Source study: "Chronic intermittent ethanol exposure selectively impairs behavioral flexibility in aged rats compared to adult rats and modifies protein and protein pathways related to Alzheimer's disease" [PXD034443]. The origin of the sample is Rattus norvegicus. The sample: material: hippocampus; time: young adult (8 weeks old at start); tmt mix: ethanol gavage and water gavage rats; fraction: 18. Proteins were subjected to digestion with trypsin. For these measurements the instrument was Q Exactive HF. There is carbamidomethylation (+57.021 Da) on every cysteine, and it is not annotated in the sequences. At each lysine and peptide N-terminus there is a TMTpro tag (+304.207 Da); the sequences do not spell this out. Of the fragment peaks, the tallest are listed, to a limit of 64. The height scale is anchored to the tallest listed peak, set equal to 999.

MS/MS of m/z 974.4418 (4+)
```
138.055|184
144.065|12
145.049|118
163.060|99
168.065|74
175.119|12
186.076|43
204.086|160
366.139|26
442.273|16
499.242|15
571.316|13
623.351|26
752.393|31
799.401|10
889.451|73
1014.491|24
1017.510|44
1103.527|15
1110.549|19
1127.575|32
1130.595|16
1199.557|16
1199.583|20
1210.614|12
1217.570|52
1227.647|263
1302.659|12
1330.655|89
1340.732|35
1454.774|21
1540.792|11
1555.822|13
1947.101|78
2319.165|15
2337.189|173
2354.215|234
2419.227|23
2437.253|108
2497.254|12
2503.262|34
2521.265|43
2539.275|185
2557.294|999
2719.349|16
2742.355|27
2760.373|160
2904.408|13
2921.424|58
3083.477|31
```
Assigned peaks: 138.055 is oxonium HexNAc fragment, 144.065 is oxonium HexNAc fragment, 168.065 is oxonium HexNAc-2H2O, 175.119 is y1, 186.076 is oxonium HexNAc-H2O, 204.086 is oxonium HexNAc, 366.139 is oxonium HexHexNAc, 442.273 is b1, 499.242 is b6-NH3²⁺, 571.316 is b2, 623.351 is y5, 752.393 is y6, 799.401 is b4, 889.451 is y7, 1014.491 is b6, 1017.510 is y8, 1110.549 is b7-NH3, 1127.575 is b7, 1130.595 is y9, 1210.614 is y10-NH3, 1227.647 is y10, 1340.732 is y11, 1454.774 is y12, 1555.822 is y13, 2354.215 is Y0, 2557.294 is Y1, 2760.373 is Y2
Best match: HEN(+1540.53)NTNLPIQHEFSLTR
Est. probability: 90%
Could also be: none
Chemical formula: C154[13C]7H257N31[15N]2O77
Theoretical neutral mass: 3893.7385 Da
Protein's organism: Rattus norvegicus
Observed mass: 3893.738 Da